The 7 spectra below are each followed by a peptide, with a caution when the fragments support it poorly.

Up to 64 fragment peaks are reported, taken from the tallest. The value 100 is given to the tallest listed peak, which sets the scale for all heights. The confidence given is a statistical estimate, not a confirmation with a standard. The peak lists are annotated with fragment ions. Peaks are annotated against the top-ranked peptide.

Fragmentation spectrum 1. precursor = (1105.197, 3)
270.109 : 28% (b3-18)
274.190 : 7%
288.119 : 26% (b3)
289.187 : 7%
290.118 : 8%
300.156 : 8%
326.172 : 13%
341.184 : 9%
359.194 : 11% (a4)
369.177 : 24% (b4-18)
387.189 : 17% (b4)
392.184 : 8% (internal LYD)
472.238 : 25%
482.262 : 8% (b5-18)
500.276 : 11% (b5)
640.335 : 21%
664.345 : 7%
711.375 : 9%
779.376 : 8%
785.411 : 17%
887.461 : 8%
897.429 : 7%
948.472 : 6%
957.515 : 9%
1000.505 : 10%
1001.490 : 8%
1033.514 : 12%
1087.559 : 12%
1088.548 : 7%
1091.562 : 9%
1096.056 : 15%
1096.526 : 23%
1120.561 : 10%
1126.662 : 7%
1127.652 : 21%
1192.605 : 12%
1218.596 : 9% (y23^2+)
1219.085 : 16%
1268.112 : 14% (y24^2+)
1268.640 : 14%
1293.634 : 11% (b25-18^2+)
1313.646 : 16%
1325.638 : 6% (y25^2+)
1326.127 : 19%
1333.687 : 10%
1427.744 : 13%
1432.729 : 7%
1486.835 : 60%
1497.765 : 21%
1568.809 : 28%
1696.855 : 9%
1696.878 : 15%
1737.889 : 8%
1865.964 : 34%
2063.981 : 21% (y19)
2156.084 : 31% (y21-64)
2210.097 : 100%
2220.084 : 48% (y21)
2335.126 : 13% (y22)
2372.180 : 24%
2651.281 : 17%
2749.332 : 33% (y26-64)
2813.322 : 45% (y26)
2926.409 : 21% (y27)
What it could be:
1) ADTVLYDVTDGVGTITLNRPDAMNAM[Oxidation]NTEAK picked at isotope +1 - 45%
2) ADTVLYDVTDGVGTITLNRPDAM[Oxidation]NAMNTEAK picked at isotope +1 - 40%
These differ only in where the modification sits.

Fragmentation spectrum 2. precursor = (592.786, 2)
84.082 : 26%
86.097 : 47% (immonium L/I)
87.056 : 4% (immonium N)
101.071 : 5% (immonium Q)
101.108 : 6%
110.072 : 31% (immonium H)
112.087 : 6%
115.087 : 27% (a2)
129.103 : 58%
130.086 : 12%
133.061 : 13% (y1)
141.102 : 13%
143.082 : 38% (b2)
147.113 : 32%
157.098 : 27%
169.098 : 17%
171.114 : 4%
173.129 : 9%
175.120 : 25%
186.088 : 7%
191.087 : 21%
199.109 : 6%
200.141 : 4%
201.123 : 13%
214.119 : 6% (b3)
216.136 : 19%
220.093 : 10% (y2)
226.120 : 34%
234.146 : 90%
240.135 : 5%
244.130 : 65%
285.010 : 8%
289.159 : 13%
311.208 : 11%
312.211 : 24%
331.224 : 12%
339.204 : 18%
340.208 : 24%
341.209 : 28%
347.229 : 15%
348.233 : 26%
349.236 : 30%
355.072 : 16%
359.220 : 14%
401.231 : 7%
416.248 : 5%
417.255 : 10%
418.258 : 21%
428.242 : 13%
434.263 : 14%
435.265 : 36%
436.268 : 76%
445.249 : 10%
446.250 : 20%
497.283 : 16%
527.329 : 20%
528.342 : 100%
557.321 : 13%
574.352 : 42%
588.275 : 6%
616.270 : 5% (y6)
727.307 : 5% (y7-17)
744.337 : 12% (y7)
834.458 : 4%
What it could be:
1) AAANLQSHATSN - 75%

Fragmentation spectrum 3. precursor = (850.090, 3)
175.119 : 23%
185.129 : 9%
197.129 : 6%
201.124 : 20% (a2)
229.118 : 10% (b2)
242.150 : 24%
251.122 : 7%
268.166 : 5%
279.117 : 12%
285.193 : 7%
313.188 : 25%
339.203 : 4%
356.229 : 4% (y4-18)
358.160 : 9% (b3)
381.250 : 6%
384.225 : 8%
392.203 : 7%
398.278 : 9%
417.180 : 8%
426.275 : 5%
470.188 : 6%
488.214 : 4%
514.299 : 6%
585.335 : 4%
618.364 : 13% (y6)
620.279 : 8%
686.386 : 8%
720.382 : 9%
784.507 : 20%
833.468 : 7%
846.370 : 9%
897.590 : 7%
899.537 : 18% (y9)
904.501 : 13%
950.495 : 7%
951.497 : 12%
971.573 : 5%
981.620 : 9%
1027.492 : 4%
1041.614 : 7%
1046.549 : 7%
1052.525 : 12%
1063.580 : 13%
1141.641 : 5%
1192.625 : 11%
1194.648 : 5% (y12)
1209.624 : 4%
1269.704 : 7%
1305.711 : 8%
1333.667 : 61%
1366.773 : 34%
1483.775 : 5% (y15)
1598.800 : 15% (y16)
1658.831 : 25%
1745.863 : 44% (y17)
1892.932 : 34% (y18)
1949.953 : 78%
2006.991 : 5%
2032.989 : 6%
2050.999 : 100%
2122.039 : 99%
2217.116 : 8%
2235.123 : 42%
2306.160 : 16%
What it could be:
1) DIEAGGLFFN[Deamidated]GMTASHPALPFGGIK - 90%
Bonds covered: 9 of 24
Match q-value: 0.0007

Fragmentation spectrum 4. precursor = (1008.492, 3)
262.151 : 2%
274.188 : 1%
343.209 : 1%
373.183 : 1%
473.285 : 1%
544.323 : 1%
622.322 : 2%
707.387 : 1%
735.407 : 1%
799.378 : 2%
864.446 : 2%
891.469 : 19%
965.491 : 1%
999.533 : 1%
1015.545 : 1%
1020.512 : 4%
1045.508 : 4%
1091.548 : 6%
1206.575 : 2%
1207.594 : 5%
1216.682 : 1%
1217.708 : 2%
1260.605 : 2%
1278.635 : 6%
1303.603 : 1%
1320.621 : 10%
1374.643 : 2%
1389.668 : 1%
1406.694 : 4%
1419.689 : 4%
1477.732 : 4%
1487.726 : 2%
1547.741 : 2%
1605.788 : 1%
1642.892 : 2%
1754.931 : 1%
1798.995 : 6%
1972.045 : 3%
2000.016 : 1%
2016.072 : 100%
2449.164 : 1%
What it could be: none found

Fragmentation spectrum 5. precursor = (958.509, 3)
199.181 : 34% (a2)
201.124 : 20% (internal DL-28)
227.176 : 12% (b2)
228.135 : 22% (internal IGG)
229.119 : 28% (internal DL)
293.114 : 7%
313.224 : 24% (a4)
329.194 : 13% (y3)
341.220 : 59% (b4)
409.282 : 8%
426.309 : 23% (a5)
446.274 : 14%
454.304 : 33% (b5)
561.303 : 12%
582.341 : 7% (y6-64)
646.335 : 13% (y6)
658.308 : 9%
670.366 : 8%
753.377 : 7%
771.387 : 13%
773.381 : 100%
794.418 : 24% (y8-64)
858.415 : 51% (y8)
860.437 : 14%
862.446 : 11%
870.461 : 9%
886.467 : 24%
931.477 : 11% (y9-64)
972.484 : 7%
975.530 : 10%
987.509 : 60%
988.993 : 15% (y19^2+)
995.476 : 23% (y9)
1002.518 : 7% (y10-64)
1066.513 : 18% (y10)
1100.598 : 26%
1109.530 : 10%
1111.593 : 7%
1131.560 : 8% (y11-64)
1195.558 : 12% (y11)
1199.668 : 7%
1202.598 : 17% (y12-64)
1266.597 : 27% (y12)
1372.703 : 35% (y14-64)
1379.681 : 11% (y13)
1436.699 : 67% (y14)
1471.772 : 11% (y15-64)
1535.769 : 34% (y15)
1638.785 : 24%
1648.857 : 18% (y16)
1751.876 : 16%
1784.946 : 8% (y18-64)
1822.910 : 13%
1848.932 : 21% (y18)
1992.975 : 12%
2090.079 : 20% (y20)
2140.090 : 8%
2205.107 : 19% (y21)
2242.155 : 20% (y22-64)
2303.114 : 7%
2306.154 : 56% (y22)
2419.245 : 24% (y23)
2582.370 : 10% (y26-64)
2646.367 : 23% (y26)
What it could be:
1) IIGGLITDLQEALVGLAEAHPDVAM[Oxidation]PGR picked at isotope +1 - 98%
Bonds covered: 19 of 27
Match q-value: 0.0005

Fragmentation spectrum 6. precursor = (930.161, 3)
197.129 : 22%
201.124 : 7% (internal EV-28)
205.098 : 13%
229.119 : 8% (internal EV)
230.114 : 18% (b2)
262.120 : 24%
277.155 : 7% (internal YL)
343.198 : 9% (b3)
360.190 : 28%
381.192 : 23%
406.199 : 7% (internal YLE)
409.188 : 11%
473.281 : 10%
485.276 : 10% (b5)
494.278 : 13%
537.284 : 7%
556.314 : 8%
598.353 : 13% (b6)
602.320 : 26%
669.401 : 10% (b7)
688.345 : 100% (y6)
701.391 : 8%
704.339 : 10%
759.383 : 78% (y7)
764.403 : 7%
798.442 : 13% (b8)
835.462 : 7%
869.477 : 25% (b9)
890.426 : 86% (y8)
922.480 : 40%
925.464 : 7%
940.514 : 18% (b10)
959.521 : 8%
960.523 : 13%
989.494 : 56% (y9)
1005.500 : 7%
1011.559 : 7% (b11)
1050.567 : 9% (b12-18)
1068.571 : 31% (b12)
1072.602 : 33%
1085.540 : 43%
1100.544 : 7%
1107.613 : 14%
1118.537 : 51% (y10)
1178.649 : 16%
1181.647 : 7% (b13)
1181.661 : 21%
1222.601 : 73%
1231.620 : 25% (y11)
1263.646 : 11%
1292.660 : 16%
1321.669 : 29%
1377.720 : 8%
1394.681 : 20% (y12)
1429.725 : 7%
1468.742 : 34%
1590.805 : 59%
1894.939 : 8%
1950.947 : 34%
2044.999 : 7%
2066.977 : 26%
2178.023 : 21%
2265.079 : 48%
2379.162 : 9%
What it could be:
1) TQLAALAEAAAGLP[Oxidation]VYLEVMAPMVADR picked at isotope +1 - 90%
Bonds covered: 18 of 26

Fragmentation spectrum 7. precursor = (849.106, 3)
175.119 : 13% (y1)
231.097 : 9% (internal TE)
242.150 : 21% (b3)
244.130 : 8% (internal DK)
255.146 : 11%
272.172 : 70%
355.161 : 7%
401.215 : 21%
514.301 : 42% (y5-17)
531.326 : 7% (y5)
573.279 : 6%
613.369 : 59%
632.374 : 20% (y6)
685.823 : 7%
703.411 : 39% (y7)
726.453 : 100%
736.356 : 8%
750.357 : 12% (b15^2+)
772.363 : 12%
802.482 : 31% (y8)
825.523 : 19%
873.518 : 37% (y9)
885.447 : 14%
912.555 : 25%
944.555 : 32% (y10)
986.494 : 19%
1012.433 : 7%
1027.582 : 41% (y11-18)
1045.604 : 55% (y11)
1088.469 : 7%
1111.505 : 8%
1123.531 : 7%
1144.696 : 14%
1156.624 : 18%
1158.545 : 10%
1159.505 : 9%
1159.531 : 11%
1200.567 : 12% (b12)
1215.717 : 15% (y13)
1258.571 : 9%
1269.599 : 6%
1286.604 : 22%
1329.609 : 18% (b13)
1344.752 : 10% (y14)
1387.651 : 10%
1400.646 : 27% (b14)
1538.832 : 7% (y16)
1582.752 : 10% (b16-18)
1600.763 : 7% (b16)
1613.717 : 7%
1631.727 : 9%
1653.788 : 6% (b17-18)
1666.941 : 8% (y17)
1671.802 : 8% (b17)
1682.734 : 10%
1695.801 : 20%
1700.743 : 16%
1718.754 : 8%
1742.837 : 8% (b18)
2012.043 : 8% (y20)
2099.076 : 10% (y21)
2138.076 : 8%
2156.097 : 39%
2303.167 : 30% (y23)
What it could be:
1) AGIFGSTEDKGHEAVTAAVATAATLR picked at isotope +1 - 99%
Bonds covered: 16 of 25
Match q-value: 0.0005

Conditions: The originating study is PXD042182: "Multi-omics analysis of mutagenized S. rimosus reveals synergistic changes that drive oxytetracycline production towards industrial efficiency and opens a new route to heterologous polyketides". Sample from Streptomyces rimosus subsp. rimosus. Proteins were proteolysed with trypsin. MS/MS acquired on Q Exactive HF. These are deconvoluted peaks, so an ion of higher charge, the precursor included, can appear at its 1+ m/z.